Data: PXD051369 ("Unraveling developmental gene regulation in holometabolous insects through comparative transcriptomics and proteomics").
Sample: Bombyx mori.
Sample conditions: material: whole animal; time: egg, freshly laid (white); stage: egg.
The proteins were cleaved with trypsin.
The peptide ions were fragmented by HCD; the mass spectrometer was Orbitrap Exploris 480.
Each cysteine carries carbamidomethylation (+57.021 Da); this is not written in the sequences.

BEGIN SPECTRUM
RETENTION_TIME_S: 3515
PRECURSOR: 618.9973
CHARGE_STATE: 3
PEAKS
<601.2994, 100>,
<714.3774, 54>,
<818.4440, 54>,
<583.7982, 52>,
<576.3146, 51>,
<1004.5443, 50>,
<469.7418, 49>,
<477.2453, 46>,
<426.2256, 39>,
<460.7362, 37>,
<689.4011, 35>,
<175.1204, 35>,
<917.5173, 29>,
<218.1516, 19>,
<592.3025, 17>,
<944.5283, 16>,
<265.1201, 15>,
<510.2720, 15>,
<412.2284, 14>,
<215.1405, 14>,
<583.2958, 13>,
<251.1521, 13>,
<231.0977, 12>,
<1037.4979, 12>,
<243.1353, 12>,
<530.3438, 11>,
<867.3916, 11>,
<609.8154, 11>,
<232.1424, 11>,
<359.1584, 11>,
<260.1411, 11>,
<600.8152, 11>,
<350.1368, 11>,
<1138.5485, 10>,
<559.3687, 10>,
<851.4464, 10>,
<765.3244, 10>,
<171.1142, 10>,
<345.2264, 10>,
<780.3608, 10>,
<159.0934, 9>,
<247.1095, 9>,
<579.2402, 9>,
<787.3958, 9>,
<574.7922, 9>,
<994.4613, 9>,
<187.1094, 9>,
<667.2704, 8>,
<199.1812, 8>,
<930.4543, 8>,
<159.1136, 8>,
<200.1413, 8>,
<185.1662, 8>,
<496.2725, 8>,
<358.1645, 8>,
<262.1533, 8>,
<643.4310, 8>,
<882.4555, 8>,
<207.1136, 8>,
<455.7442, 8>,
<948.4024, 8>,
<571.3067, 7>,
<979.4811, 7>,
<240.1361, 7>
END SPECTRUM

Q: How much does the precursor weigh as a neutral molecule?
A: (m/z − 1.00728) × 3 = 1853.970 Da.

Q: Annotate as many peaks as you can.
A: {"175.1204": "y1", "477.2453": "y5", "576.3146": "y6", "689.4011": "y7", "818.4440": "y8", "917.5173": "y9", "1004.5443": "y10", "571.3067": "y11^2", "601.2994": "b5", "714.3774": "b6", "851.4464": "b7", "426.2256": "b7^2", "469.7418": "b8^2", "583.7982": "b10^2", "460.7362": "b8-18^2", "510.2720": "b9-18^2", "574.7922": "b10-18^2", "159.1136": "internal SV-28", "187.1094": "internal SV", "215.1405": "internal EI-28", "243.1353": "internal EI", "251.1521": "internal IH", "358.1645": "internal EDI"}

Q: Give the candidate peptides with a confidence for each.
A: LRSEDIHSVEIVGGSTR (99%)

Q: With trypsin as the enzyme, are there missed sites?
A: No cut occurred after R2, so the count is 1.

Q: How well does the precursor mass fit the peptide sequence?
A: Using the theoretical m/z of 618.9938, one obtains an error of +5.7 ppm.